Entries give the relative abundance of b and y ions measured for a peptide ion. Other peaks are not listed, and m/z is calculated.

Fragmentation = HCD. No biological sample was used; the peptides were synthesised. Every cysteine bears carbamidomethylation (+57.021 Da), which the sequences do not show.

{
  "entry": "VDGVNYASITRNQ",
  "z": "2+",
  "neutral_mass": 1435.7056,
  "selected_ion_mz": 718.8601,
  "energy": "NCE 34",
  "peakList": {"147.076": [0.050, "y1"], "215.103": [0.300, "b2"], "261.119": [0.070, "y2"], "272.124": [0.850, "b3"], "371.193": [0.070, "b4"], "417.220": [0.120, "y3"], "485.235": [0.050, "b5"], "518.268": [0.300, "y4"], "631.352": [0.200, "y5"], "648.299": [0.040, "b6"], "718.384": [0.820, "y6"], "789.421": [1.000, "y7"], "952.485": [0.470, "y8"], "1066.528": [0.810, "y9"], "1165.596": [0.030, "y10"], "1176.601": [0.030, "b11"], "1222.617": [0.090, "y11"], "1290.644": [0.020, "b12"], "1337.644": [0.060, "y12"]}
}

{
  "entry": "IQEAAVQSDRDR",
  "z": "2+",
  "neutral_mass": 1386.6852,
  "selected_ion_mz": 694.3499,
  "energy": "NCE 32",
  "peakList": {"175.119": [1.000, "y1"], "242.150": [0.500, "b2"], "446.247": [0.250, "y3"], "509.257": [0.500, "y9 2+"], "637.808": [0.250, "y11 2+"], "1213.581": [0.750, "b11"]}
}

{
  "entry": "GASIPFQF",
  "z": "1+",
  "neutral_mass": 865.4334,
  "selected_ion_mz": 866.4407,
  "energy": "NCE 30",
  "peakList": {"166.086": [0.110, "y1"], "216.098": [0.170, "b3"], "294.145": [0.620, "y2"], "441.213": [0.190, "y3"], "538.266": [1.000, "y4"], "573.303": [0.040, "b6"], "651.350": [0.070, "y5"]}
}

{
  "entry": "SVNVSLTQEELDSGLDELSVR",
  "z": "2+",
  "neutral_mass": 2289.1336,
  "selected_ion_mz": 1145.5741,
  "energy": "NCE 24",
  "peakList": {"175.119": [0.410, "y1"], "274.187": [0.241, "y2"], "301.151": [0.663, "b3"], "361.219": [0.759, "y3"], "400.219": [0.506, "b4"], "474.303": [0.301, "y4"], "487.251": [0.313, "b5"], "600.335": [0.181, "b6"], "603.346": [0.289, "y5"], "701.383": [0.241, "b7"], "718.373": [0.506, "y6"], "829.441": [0.108, "b8"], "888.479": [0.458, "y8"], "945.968": [0.205, "y17 2+"], "958.484": [0.289, "b9"], "975.511": [0.614, "y9"], "995.502": [0.120, "y18 2+"], "1052.524": [0.241, "y19 2+"], "1087.527": [0.217, "b10"], "1090.537": [0.976, "y10"], "1200.611": [0.157, "b11"], "1203.622": [0.554, "y11"], "1315.638": [0.217, "b12"], "1332.664": [0.518, "y12"], "1461.707": [0.747, "y13"], "1572.775": [0.205, "b15"], "1589.765": [0.554, "y14"], "1690.813": [1.000, "y15"], "1803.897": [0.301, "y16"], "1816.845": [0.096, "b17"], "1890.929": [0.650, "y17"]}
}

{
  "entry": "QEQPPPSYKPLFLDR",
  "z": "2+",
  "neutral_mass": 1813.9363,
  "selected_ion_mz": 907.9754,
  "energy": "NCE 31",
  "peakList": {"175.119": [0.150, "y1"], "258.108": [0.170, "b2"], "290.146": [0.020, "y2"], "386.167": [0.220, "b3"], "403.230": [0.020, "y3"], "483.220": [0.030, "b4"], "550.298": [0.030, "y4"], "580.273": [0.020, "b5"], "618.343": [0.160, "y10 2+"], "666.869": [0.590, "y11 2+"], "715.396": [1.000, "y12 2+"], "760.435": [0.210, "y6"], "764.357": [0.010, "b7"], "779.425": [0.040, "y13 2+"], "843.946": [0.040, "y14 2+"], "888.530": [0.060, "y7"], "1051.594": [0.040, "y8"], "1138.625": [0.030, "y9"], "1235.678": [0.220, "y10"], "1332.731": [0.320, "y11"], "1429.784": [0.450, "y12"], "1557.842": [0.020, "y13"]}
}

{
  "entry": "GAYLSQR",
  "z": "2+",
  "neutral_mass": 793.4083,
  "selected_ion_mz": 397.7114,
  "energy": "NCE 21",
  "peakList": {"129.066": [0.150, "b2"], "175.119": [0.030, "y1"], "292.129": [0.400, "b3"], "303.178": [0.060, "y2"], "333.682": [0.530, "y5 2+"], "369.201": [0.020, "y6 2+"], "390.210": [1.000, "y3"], "405.213": [0.050, "b4"], "503.294": [0.740, "y4"], "666.357": [0.460, "y5"]}
}

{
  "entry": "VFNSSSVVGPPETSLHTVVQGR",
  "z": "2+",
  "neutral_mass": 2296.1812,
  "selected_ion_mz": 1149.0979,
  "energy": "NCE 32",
  "peakList": {"232.140": [0.040, "y2"], "360.199": [0.070, "y3"], "361.187": [0.070, "b3"], "459.267": [0.130, "y4"], "558.336": [0.040, "y5"], "622.283": [0.040, "b6"], "659.383": [0.060, "y6"], "710.881": [0.370, "y13 2+"], "721.352": [0.040, "b7"], "739.392": [0.190, "y14 2+"], "788.926": [0.190, "y15 2+"], "796.442": [0.140, "y7"], "838.460": [0.040, "y16 2+"], "881.976": [0.070, "y17 2+"], "996.559": [0.040, "y9"], "1097.606": [0.040, "y10"], "1323.702": [0.140, "y12"], "1420.754": [0.590, "y13"], "1477.776": [1.000, "y14"], "1576.844": [0.310, "y15"]}
}

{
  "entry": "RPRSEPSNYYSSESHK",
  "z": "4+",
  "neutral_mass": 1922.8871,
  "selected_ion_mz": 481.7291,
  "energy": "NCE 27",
  "peakList": {"147.113": [0.010, "y1"], "284.172": [0.020, "y2"], "294.143": [0.030, "y5 2+"], "313.672": [0.030, "b5 2+"], "337.659": [0.060, "y6 2+"], "371.204": [0.050, "y3"], "405.714": [0.030, "b7 2+"], "419.190": [0.030, "y7 2+"], "446.546": [0.040, "b11 3+"], "462.736": [0.700, "b8 2+"], "500.246": [0.040, "y4"], "544.268": [1.000, "b9 2+"], "587.278": [0.150, "y5"], "625.799": [0.140, "b10 2+"], "669.315": [0.030, "b11 2+"], "674.310": [0.470, "y6"], "837.374": [0.070, "y7"]}
}

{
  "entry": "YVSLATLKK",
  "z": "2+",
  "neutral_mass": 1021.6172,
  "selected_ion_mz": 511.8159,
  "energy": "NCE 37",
  "peakList": {"147.113": [0.093, "y1"], "263.139": [0.278, "b2"], "275.208": [0.315, "y2"], "350.171": [0.074, "b3"], "380.750": [0.019, "y7 2+"], "388.292": [0.130, "y3"], "489.340": [0.148, "y4"], "560.377": [0.241, "y5"], "673.461": [0.111, "y6"], "760.493": [1.000, "y7"], "859.561": [0.130, "y8"]}
}

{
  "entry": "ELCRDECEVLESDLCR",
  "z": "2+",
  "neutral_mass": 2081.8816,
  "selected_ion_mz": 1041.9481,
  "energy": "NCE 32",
  "peakList": {"175.119": [0.271, "y1"], "335.150": [0.083, "y2"], "448.234": [1.000, "y3"], "559.266": [0.104, "b4"], "650.293": [0.562, "y5"], "674.293": [0.312, "b5"], "779.335": [0.104, "y6"], "803.335": [0.250, "b6"], "892.419": [0.208, "y7"], "977.427": [0.417, "y15 2+"], "991.488": [0.229, "y8"], "1092.408": [0.250, "b8"], "1120.530": [0.083, "y9"], "1191.477": [0.167, "b9"], "1280.561": [0.292, "y10"], "1304.561": [0.104, "b10"], "1409.604": [0.208, "y11"], "1433.604": [0.312, "b11"], "1524.630": [0.104, "y12"], "1635.662": [0.625, "b13"]}
}